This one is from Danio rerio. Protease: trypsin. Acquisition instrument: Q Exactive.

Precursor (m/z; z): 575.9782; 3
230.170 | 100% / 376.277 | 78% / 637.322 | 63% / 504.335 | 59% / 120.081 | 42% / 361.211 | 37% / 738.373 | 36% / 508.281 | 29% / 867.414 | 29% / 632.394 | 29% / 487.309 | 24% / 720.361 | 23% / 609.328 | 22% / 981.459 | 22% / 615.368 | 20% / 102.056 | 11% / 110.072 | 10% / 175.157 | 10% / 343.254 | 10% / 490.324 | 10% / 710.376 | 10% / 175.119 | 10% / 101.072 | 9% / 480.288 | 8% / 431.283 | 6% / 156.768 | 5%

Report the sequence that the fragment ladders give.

From precursor m/z 575.9782 and charge 3+, the neutral mass comes to 1724.913 Da.

Reading the y ions from the C-terminus, with water plus a proton (19.018) as the start:
y1 376.277: +357.259 = K(+229.16)
y2 504.335: +128.058 = Q
y3 632.394: +128.059 = Q
How far from the last y ion to MH+? 1093.53 = a stretch of undetermined residues

b series (read from the N-terminus; start 1.007, a proton):
b1 361.211: +360.204 = M with the terminal +229.16
b2 508.281: +147.070 = F
b3 637.322: +129.041 = E
b4 738.373: +101.051 = T
b5 867.414: +129.041 = E
b6 981.459: +114.045 = N

Across the two ladders, b 981.459 to the complement of y 632.394: 113.07 = L/I

Sequence matched: [+229.1629]-MFETENLQQK[+229.1629] (theoretical mass 1724.917 Da). The mass differences alone cannot distinguish L from I.

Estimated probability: 99%
Annotated peaks: 376.28 = y1, 504.34 = y2, 632.39 = y3, 361.21 = b1, 508.28 = b2, 637.32 = b3, 738.37 = b4, 867.41 = b5, 981.46 = b6, 487.31 = y2-NH3, 615.37 = y3-NH3, 720.36 = b4-H2O, 480.29 = a2, 609.33 = a3, 710.38 = a4, 101.07 = immonium Q, 102.06 = immonium E, 120.08 = immonium F, 230.17 = tag ion